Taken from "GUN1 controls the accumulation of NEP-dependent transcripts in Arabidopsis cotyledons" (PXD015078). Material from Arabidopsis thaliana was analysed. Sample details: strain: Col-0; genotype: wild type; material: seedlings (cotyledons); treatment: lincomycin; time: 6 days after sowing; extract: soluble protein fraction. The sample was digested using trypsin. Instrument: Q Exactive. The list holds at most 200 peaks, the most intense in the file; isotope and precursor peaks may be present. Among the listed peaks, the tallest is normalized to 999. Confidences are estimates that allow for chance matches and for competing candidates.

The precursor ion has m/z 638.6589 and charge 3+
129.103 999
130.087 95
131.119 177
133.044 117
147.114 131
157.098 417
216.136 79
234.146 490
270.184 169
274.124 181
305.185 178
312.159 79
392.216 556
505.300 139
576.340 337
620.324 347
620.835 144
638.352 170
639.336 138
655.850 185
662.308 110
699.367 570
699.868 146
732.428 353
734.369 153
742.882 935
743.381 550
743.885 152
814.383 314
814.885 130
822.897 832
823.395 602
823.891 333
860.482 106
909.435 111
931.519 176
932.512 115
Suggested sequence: GVIC(cam)SSAGNHAQGVALSASK
Confidence in the match: 99%
Modifications: carbamidomethylation on C4
Monoisotopic mass: 1912.9425 Da
Mass error: +6.5 ppm
Explained intensity: 90%
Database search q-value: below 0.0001
Labelled peaks: a2 = 129.103 | y16++ = 742.882 | y17++ = 822.897 | y17++ isotope = 823.395 | y15++ = 699.367 | y4 = 392.216 | y16++ isotope = 743.381 | y2 = 234.146 | b2 = 157.098 | y8 = 732.428 | y13++ = 620.324 | y6 = 576.340 | y17++ 2nd isotope = 823.891 | y17-NH3++ = 814.383 | y14++ = 655.850 | int IC(cam) = 274.124 | y3 = 305.185 | y10 = 931.519 | b3 = 270.184 | y16-NH3++ = 734.369 | y16++ 2nd isotope = 743.885 | y15++ isotope = 699.868 | y5 = 505.300 | y1 = 147.114 | y17-NH3++ isotope = 814.885 | imm C(cam) = 133.044 | y9 = 860.482 | y1-NH3 = 130.087 | y2-H2O = 216.136